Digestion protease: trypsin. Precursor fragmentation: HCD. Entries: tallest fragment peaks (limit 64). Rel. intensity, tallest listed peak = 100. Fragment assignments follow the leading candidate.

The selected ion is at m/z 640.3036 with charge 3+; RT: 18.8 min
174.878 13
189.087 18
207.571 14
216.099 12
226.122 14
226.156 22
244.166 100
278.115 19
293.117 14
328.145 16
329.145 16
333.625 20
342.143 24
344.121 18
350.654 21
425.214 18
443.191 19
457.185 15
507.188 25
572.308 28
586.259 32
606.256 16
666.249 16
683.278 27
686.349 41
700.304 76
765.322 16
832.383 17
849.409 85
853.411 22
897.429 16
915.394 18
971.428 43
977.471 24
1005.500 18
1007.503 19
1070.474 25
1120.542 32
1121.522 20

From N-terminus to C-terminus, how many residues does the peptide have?
17 residues long.

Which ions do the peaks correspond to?
y2 at 244.166, y5 at 572.308, y6 at 686.349, y7 at 849.409, y7++ at 425.214, y9 at 1005.500, y10 at 1120.542, b5 at 586.259, b6 at 700.304, b6++ at 350.654, b9 at 971.428, b10 at 1070.474, y2-H2O at 226.156, y7-NH3 at 832.383, b2-NH3 at 226.122, b6-NH3 at 683.278, b6-NH3++ at 342.143, YN internal at 278.115, NVD internal at 329.145, NDN internal at 344.121, NNVD internal at 443.191, YNDN internal at 507.188

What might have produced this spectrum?
KNDNNNVDGVYNDNVPK (prob. 99%)

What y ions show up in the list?
y2, y5, y6, y7, y9 and y10.